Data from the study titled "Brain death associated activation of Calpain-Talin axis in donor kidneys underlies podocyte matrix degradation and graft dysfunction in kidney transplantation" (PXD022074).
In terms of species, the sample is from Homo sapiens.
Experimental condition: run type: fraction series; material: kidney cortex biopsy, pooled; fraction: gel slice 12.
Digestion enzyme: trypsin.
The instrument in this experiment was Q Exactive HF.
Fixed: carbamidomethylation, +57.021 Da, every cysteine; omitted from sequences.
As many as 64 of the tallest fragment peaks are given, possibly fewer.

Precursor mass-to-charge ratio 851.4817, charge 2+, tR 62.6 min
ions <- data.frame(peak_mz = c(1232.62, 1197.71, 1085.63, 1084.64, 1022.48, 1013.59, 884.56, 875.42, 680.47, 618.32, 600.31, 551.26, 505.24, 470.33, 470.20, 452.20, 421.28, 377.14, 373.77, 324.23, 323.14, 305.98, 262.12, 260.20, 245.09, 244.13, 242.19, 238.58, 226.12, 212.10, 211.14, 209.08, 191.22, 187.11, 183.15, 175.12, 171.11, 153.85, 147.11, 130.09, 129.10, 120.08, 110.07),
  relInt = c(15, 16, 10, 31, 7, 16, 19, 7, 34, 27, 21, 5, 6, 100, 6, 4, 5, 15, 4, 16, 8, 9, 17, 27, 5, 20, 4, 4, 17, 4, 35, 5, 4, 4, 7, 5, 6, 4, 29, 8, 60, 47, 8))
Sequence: FNDKLAEGFPLPLLK (secure, 99%)
Modifications: none | Formula: C82H128N18O21 | Calculated monoisotopic mass: 1700.9501 Da | Precursor error: -0.8 ppm | Intensity explained: 85% | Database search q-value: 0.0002
Fragment assignments:
470.33: y4
129.10: y1-H2O
120.08: immonium F
211.14: internal PL
680.47: y6
1084.64: y10
147.11: y1
260.20: y2
618.32: b5
600.31: b5-H2O
244.13: internal DK
884.56: y8
262.12: b2
1197.71: y11
1013.59: y9
324.23: internal LPL
377.14: b3
1232.62: b11
130.09: y1-NH3
183.15: internal PL-CO
1022.48: b9
875.42: b8
505.24: b4
421.28: internal PLPL
245.09: b2-NH3
242.19: y2-H2O